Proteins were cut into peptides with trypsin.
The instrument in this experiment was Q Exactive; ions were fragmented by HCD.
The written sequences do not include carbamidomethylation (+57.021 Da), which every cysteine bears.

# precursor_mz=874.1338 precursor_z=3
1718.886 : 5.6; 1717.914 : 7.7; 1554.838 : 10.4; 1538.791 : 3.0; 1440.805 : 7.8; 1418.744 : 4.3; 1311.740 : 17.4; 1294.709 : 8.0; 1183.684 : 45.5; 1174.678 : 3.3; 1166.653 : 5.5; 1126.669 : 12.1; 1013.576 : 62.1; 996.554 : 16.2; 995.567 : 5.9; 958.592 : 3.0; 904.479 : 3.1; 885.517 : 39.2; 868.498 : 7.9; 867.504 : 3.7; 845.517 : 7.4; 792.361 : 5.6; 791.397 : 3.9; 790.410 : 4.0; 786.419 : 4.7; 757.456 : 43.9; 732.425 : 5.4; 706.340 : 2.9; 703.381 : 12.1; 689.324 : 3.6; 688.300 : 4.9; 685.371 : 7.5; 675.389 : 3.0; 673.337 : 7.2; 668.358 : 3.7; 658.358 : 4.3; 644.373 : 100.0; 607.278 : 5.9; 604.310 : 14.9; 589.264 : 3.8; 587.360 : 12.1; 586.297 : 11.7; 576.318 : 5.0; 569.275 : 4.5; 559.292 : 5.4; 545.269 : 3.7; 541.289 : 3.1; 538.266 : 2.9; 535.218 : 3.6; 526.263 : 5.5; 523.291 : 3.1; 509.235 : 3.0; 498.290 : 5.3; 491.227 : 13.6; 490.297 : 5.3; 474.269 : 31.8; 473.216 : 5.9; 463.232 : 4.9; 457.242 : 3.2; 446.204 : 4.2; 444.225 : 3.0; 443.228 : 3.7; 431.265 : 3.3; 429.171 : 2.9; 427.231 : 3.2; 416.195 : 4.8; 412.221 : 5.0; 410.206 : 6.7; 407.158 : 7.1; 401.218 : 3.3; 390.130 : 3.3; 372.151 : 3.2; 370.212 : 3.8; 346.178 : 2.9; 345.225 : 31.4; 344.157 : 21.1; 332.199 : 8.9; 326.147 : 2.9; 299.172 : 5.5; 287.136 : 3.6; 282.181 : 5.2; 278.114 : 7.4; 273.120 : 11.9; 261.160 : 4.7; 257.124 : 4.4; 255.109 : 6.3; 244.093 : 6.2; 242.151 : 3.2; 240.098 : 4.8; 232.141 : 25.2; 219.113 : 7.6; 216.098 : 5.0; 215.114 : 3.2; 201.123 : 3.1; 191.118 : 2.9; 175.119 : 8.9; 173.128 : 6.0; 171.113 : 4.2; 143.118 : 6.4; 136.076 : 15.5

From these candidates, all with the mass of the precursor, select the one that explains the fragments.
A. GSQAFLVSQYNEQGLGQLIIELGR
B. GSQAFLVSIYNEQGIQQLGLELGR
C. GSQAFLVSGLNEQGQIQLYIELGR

GSQAFLVSIYNEQGIQQLGLELGR, choice B. Matches (b and y ions) = 11 for A, 18 for B and 11 for C.

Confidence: 99%
Matched peaks: {"y1": 175.119, "y2": 232.141, "y3": 345.225, "y4": 474.269, "y6": 644.373, "y7": 757.456, "y8": 885.517, "y9": 1013.576, "y10": 1126.669, "y11": 1183.684, "y12": 1311.740, "y14": 1554.838, "b3": 273.120, "b4": 344.157, "b5": 491.227, "b6": 604.310, "b7": 703.381, "b8": 790.410, "y2-NH3": 215.114, "y4-NH3": 457.242, "y8-H2O": 867.504, "y8-NH3": 868.498, "y9-H2O": 995.567, "y9-NH3": 996.554, "y9-H2O^2": 498.290, "y11-NH3": 1166.653, "y12-NH3": 1294.709, "b3-H2O": 255.109, "b4-H2O": 326.147, "b5-H2O": 473.216, "b6-H2O": 586.297, "b7-H2O": 685.371, "a5": 463.232, "a6": 576.318, "SI-CO internal": 173.128, "AF-CO internal": 191.118, "SI internal": 201.123, "SQ internal": 216.098, "AF internal": 219.113, "IQ internal": 242.151, "NE internal": 244.093, "QQ internal": 257.124, "FL internal": 261.160, "YN internal": 278.114, "SQA internal": 287.136, "QGI internal": 299.172, "AFL internal": 332.199, "IQQ internal": 370.212, "NEQ internal": 372.151, "YNE internal": 407.158, "QGIQ internal": 427.231, "NEQG internal": 429.171, "AFLV internal": 431.265, "YNEQ internal": 535.218, "Y immonium": 136.076}
Probably co-isolated: GLGTDEDTLIEILTTR (2+, m/z 873.96): b2 171.113, y4 490.297, y6 732.425, y7 845.517, y8 958.592, y10 1174.678, y12 1418.744